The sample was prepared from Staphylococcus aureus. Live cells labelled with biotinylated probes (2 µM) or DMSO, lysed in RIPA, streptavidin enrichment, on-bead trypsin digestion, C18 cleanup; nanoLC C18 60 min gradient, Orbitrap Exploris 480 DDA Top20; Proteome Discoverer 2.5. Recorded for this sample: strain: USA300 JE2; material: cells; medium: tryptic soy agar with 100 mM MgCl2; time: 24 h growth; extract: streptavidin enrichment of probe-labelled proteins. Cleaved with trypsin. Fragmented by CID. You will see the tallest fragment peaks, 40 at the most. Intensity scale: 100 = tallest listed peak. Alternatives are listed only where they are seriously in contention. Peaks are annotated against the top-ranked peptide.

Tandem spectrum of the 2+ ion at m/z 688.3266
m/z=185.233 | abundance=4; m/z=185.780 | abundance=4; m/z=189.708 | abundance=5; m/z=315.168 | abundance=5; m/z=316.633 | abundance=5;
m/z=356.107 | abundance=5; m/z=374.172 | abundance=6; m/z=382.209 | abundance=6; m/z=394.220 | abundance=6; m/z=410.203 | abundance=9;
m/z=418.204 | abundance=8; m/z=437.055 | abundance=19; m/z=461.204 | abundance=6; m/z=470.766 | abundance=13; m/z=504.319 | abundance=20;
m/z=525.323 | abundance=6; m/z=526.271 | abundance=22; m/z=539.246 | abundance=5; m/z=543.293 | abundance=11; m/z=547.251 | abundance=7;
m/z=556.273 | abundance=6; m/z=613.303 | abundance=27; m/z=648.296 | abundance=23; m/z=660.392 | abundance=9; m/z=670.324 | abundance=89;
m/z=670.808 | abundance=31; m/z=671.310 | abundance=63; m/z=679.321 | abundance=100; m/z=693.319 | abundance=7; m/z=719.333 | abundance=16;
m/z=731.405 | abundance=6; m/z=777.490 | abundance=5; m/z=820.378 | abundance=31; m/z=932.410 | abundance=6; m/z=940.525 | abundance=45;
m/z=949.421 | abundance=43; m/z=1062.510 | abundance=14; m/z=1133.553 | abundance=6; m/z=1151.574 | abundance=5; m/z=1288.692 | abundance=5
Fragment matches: y3+ +NER (418.204), y4+ +E (547.251), y5+ +T (648.296), y6+ +A (719.333), y7+ +T (820.378), y8+ +E (949.421), y9+ +I (1062.510), y10+ +A (1133.553), b5+ (556.273), b4-NH3+ (410.203), b5-NH3+ (539.246), precursor-H2O++ (679.321)
Possible identities:
* QNAIETATENER, probability 0.99
Monoisotopic mass: 1374.6375 Da | Error: +0.8 ppm | Share of listed intensity explained: 38% | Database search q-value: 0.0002 | Protein: TelA-like protein SAV1406 (SAV1406, P60107) | Residues: 306-317 | Protein's organism: Staphylococcus aureus | Measured neutral mass: 1374.639 Da | Order taken from the database: Q1-N2, N10-R12